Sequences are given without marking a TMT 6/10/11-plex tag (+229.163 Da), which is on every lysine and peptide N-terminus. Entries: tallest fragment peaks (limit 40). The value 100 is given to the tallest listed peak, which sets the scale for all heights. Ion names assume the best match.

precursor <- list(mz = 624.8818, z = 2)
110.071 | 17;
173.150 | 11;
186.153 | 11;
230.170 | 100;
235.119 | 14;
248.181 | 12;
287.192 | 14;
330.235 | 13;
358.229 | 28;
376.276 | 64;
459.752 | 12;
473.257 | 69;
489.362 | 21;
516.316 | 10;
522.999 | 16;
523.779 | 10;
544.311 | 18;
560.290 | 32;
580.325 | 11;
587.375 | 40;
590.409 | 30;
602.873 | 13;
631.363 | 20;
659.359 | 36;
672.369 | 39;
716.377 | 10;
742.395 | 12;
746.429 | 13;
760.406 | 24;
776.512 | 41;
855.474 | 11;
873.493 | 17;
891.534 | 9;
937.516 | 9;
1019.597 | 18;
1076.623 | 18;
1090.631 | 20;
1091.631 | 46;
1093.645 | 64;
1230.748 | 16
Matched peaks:
376.276: y1
489.362: y2
590.409: y3
776.512: y5
891.534: y6
287.192: b1
358.229: b2
473.257: b3
560.290: b4
659.359: b5
760.406: b6
873.493: b7
742.395: b6-H2O
855.474: b7-H2O
330.235: a2
631.363: a5
230.170: cleaved tag
Peptide candidates:
* GADSVTLK (confidence 0.99)
Modified residues: only the fixed ones
Calculated mass: 1247.7491 Da
Mass error: -0.0 ppm
Matched intensity: 55%
Cleavages seen: 7 of 7
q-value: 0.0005
Protein match: U3 small nucleolar RNA-associated protein 6 homolog (UTP6, A0A8I3NU53)
Location: 543-550
Protein's organism: Canis lupus
Residues whose order the peaks leave open: none

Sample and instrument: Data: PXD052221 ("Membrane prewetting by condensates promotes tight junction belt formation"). Source species: Canis lupus familiaris. Experimental condition: strain: MDCK-II. Digested with trypsin. Instrument: Orbitrap Fusion Lumos.